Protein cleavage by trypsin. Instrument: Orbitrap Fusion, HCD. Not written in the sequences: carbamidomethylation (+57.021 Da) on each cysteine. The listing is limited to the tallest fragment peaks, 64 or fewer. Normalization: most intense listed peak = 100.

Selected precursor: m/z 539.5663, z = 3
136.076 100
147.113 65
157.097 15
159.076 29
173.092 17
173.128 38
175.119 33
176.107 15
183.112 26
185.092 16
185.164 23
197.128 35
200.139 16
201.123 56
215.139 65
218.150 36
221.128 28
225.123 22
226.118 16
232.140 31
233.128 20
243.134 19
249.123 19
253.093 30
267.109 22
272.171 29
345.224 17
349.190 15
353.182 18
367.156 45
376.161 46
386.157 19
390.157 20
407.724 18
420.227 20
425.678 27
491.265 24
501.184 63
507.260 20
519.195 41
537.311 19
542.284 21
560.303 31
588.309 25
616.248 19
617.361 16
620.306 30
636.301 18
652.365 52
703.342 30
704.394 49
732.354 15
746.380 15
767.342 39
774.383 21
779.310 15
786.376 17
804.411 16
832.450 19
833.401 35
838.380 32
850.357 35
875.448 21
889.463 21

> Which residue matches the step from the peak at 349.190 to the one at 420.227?
The gap comes to 71.037. The residue that fits is alanine (A), residue mass 71.037.

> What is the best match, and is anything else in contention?
1. EHHDPYAM(+15.99)EAAMAK (prob. 98%)

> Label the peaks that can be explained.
{"immonium Y": 136.076, "y1": 147.113, "y2-H2O": 200.139, "y2-NH3": 201.123, "y2": 218.150, "b2": 267.109, "y3": 349.190, "b3-H2O": 386.157, "b6++": 390.157, "y4": 420.227, "b7++": 425.678, "y5": 491.265, "b4-H2O": 501.184, "b4": 519.195, "b5": 616.248, "y6": 620.306, "y7-CH4SO": 703.342, "y7": 767.342, "y8-CH4SO": 774.383, "b6": 779.310, "y8": 838.380}